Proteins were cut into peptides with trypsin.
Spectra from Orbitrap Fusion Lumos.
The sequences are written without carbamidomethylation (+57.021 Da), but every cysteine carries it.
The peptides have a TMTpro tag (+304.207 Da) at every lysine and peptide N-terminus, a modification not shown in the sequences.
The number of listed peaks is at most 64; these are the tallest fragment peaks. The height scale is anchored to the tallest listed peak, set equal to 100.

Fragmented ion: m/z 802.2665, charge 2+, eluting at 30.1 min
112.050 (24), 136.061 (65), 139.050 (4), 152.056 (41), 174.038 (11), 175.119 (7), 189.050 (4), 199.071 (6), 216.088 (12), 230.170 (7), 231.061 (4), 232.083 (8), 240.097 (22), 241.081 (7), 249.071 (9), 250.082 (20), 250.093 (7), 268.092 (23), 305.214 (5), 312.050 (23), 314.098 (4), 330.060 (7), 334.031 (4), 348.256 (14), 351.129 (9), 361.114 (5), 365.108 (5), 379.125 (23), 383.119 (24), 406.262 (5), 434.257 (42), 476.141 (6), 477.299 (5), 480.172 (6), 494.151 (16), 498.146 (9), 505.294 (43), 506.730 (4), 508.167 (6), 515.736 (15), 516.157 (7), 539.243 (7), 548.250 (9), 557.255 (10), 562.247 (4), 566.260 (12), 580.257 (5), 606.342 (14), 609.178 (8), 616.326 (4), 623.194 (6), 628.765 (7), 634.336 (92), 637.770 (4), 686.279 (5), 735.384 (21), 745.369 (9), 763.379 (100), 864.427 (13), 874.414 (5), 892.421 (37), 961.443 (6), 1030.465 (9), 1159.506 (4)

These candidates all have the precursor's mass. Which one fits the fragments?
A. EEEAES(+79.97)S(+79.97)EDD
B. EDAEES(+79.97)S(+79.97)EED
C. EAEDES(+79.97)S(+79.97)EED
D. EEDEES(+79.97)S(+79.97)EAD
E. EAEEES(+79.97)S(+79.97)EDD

It's E: EAEEES(+79.97)S(+79.97)EDD.

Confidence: 99%
Peak assignments:
  231.061 y2-H2O
  249.071 y2
  305.214 whole tag
  406.262 a1
  434.257 b1
  477.299 a2
  505.294 b2
  606.342 a3
  616.326 b3-H2O
  634.336 b3
  735.384 a4
  745.369 b4-H2O
  763.379 b4
  864.427 a5
  874.414 b5-H2O
  892.421 b5
  961.443 b6-H3PO4